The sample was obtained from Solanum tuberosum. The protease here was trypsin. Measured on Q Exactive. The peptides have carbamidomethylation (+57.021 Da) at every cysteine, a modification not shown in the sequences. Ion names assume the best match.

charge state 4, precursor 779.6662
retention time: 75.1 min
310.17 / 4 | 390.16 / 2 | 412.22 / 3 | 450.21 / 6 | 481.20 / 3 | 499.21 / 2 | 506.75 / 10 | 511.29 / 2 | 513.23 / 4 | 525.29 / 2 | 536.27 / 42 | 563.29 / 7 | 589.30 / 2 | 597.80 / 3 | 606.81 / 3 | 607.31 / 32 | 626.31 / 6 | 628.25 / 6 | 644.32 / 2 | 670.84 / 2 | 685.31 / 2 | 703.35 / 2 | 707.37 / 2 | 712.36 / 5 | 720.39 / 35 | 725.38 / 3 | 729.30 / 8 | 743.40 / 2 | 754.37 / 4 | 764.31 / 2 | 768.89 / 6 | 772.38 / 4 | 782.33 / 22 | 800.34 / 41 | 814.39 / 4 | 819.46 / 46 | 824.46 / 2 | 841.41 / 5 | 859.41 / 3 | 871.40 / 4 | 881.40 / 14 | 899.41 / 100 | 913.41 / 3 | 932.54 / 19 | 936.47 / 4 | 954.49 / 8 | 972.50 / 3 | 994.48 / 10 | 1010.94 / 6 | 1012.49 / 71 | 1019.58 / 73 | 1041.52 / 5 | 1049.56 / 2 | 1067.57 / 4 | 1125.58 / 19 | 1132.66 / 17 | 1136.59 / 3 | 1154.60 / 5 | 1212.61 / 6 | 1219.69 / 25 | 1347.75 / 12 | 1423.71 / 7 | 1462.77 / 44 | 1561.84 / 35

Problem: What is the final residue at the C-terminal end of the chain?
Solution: K, lysine.

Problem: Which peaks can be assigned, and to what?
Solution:
310.17 y2
390.16 internal PEY
481.20 b5-18
499.21 b5
513.23 internal PQSAE
536.27 y4
589.30 y5-18
607.31 y5
628.25 b6
720.39 y6
729.30 b7
782.33 b8-18
800.34 b8
819.46 y7
881.40 b9-18
899.41 b9
932.54 y8
994.48 b10-18
1012.49 b10
1019.58 y9
1125.58 b11
1132.66 y10
1212.61 b12
1219.69 y11
1347.75 y12
1423.71 b15-18
1462.77 y13
1561.84 y14

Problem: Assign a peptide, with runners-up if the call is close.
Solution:
- DPQSAETAVLLSGATIVDQSISIVLAPEYK	0.99

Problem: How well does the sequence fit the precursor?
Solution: Calculation gives m/z 779.6657, hence an error of +0.7 ppm.

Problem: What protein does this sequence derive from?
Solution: RRM domain-containing protein (KY290_030264, A0ABQ7UN42), residues 51 to 80; it is shared, with other genes numbering 1.

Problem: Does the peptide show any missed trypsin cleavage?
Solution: There are none.

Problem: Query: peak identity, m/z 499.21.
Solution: Peak m/z 499.21 -> b5: the first 5 residues (DPQSA), charge 1+.